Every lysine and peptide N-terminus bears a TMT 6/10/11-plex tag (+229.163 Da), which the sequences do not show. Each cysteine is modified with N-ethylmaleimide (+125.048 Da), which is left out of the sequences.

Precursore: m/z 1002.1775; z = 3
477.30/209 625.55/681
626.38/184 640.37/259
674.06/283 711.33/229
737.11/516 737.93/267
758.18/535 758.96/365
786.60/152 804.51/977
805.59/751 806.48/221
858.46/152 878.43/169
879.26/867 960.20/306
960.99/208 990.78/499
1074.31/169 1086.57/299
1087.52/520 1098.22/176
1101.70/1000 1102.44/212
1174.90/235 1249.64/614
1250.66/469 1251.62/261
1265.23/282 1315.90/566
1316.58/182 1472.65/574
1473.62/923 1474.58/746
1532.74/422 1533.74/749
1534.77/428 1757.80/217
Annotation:
477.30 y2
640.37 y3
858.46 y5
1472.65 y10
786.60 y11 2+
878.43 y13 2+
960.20 y14 2+
804.51 b5
1086.57 b8
1249.64 b9
625.55 b9 2+
674.06 b10 2+
1532.74 b12
1074.31 b17 2+
758.18 b12-H2O 2+
1250.66 b9 isotope
Possible sequences:
1. FINSLPGQYPSVPSCAMSMYTK, probable, 90%
Calculated monoisotopic mass: 3003.4950 Da | Neutral mass: 3003.511 Da | Order not shown by the fragments: F1-L5, P6-Q8, P13-M17, S18-M19, T21-K22

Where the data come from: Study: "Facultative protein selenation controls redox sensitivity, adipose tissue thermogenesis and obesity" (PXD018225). Organism: Mus musculus. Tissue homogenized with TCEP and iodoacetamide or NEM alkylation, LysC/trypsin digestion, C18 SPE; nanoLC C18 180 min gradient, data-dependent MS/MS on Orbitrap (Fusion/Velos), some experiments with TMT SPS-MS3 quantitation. Peptides were generated by digestion with trypsin. These are CID spectra acquired on LTQ Orbitrap Velos. Expect fragment mass errors of up to 0.5 m/z.